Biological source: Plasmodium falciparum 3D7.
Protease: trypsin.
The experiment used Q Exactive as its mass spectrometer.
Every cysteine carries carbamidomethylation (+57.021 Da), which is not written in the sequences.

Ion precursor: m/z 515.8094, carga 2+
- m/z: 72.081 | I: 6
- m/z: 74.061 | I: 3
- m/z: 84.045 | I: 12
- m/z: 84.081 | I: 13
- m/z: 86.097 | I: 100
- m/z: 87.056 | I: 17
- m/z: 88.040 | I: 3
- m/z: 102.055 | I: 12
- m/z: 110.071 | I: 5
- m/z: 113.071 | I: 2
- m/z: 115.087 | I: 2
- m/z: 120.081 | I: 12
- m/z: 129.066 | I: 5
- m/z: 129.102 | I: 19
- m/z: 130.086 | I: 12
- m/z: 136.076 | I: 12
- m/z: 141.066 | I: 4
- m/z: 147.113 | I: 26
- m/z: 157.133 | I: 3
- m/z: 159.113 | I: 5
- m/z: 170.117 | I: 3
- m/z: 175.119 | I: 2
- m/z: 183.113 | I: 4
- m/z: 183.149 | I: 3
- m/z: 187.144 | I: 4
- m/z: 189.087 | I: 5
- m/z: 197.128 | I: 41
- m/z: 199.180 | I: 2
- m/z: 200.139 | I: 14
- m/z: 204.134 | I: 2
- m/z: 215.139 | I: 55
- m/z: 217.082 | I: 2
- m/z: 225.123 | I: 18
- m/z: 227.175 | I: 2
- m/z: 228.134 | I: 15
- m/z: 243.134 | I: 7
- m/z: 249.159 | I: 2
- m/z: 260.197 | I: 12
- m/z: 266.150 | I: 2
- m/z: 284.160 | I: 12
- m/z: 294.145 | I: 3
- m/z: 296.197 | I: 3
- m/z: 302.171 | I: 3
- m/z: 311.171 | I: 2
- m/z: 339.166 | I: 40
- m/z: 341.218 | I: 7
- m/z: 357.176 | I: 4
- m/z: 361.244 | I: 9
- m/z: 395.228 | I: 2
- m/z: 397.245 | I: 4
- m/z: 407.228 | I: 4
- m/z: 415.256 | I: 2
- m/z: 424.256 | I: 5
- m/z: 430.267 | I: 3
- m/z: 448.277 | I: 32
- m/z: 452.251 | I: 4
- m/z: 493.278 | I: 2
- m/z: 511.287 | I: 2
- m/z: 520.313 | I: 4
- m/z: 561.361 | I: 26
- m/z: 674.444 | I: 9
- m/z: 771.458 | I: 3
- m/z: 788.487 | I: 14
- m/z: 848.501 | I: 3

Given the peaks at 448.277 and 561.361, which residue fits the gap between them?
They sit 113.084 apart, and that matches leucine or isoleucine (L/I) (residue mass 113.084).

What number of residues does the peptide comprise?
Its length is 9 residues.

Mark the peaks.
imm. L/I 86.097; a2 215.139; b3-H2O 339.166; y4 448.277; y5 561.361; y1 147.113; y1-H2O 129.102; b2-H2O 225.123; imm. N 87.056; int. LN 228.134; y7 788.487; int. LN-CO 200.139; imm. K-NH3 84.081; imm. E-H2O 84.045; y2 260.197; a1 102.055; y1-NH3 130.086; int. LST-H2O 284.160; y6 674.444; y3 361.244; int. LNL 341.218; b2 243.134; int. ST 189.087; b4-H2O 452.251; b3 357.176; y7-NH3 771.458; int. LST 302.171; y4-H2O 430.267; imm. T 74.061; int. LL-CO 199.180; int. LL 227.175; int. LLST 415.256

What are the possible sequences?
ELNLLSTIK
Estimated confidence: 0.99
Also possible: none close